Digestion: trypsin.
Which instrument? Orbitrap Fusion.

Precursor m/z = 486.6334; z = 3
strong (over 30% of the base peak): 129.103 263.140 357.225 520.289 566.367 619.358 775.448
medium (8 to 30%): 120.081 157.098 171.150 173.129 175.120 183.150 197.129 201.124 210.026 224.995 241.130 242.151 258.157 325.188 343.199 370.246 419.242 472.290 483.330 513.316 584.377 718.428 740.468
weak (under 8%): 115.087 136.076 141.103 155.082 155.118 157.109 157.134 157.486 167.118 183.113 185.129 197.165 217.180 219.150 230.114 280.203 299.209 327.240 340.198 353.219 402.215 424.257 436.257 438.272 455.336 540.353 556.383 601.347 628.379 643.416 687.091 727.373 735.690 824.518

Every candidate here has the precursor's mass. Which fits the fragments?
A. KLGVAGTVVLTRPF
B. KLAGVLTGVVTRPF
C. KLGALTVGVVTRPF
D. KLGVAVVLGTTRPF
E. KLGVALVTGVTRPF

C, sequence KLGALTVGVVTRPF.

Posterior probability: 99%
Marked peaks: 619.358 [y5], 520.289 [y4], 129.103 [internal VG-CO], 263.140 [y2], 775.448 [y7], 357.225 [internal VTR], 566.367 [b6-H2O], 584.377 [b6], 740.468 [b8], 120.081 [Imm-F], 201.124 [internal TV], 173.129 [internal TV-CO], 419.242 [y3], 258.157 [internal TR], 483.330 [b5], 242.151 [internal LGA], 370.246 [b4], 157.098 [internal VG], 718.428 [y6], 343.199 [internal GALT], 556.383 [a6], 455.336 [a5], 402.215 [y3-NH3], 183.113 [internal TV-H2O], 299.209 [b3], 185.129 [internal AL], 157.134 [internal AL-CO], 141.103 [b3-H2O++], 353.219 [b4-NH3], 601.347 [y5-H2O]